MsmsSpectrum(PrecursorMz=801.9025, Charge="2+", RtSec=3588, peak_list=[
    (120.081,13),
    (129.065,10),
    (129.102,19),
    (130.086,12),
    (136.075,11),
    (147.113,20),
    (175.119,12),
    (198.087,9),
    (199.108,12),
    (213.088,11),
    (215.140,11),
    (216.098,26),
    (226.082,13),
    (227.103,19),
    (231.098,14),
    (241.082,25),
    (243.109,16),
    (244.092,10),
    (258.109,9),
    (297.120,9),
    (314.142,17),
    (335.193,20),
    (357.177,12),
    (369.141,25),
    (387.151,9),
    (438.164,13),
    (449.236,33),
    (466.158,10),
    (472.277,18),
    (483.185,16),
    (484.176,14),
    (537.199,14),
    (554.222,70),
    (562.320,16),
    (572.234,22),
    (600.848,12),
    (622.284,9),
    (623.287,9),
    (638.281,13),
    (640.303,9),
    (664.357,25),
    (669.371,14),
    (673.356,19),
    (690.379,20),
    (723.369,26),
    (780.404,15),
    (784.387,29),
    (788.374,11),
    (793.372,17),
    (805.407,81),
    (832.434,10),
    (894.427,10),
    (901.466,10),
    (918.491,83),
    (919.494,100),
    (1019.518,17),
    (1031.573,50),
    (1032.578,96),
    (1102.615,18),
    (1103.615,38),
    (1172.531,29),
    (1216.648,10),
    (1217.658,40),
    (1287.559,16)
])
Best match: EEQNALIDQLNSTK [0.99]
Molecular formula: C66H111N19O27
Precursor mass error: +0.5 ppm
Share of listed intensity explained: 47%
Bonds covered: 10 of 13
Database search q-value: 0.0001
Peak labels: 129.102 = y1-H2O, 130.086 = y1-NH3, 147.113 = y1, 216.098 = internal-DQ-CO, 231.098 = a2, 241.082 = b2-H2O, 243.109 = internal-QN, 244.092 = internal-DQ, 258.109 = internal-EQ, 335.193 = y3, 357.177 = internal-IDQ, 369.141 = b3-H2O, 387.151 = b3, 449.236 = y4, 483.185 = b4-H2O, 554.222 = b5-H2O, 562.320 = y5, 572.234 = b5, 673.356 = y6-NH3, 690.379 = y6, 788.374 = y7-NH3, 805.407 = y7, 901.466 = y8-NH3, 918.491 = y8, 1031.573 = y9, 1102.615 = y10, 1216.648 = y11

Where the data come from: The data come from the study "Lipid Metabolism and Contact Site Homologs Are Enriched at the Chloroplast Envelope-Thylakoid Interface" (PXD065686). Sample: Lathyrus oleraceus. Conditions of this sample: material: chloroplast membrane fraction; extract: sucrose gradient membrane fraction, in-gel tryptic digest. The protease here was trypsin. Which instrument? Orbitrap Eclipse.